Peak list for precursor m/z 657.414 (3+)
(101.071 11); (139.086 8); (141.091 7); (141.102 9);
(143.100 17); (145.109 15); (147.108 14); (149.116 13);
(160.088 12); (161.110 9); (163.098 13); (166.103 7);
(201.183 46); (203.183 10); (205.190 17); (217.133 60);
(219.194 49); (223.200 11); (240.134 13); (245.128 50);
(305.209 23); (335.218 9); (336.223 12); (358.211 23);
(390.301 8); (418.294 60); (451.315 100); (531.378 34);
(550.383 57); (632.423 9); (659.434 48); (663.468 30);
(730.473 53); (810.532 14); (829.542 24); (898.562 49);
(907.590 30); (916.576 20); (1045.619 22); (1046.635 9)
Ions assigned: 451.315: y1, 550.383: y2, 663.468: y3, 810.532: y4, 907.590: y5, 418.294: b1, 531.378: b2, 659.434: b3, 730.473: b4, 829.542: b5, 916.576: b6, 898.562: b6-H2O, 1045.619: b7-H2O, 390.301: a1, 217.133: int(FP-CO), 245.128: int(FP), 358.211: int(PFL), 101.071: immonium Q, 305.209: tag ion
Leading candidate: (+304.21)-ILQAVSFPFLVK(+304.21) (0.99)
Elemental formula: C82[13C]14H156N20[15N]2O21
From protein: cAMP-dependent protein kinase (A0A3Q1G742)
Position in protein: 95-106
Protein's organism: Acanthochromis polyacanthus
Measured neutral mass: 1969.220 Da

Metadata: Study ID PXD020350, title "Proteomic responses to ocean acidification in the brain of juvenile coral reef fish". The sample was sourced from Acanthochromis polyacanthus. Recorded for this sample: material: whole brain; time: juvenile, 5 weeks old; extract: protein, tryptic peptides, SCX fractionated; mixed channels: control and elevated CO2 (short-term, long-term, inter-generational) for sensitive and tolerant parental phenotypes. Enzyme used for proteolysis: trypsin. Analysis was carried out on Q Exactive HF.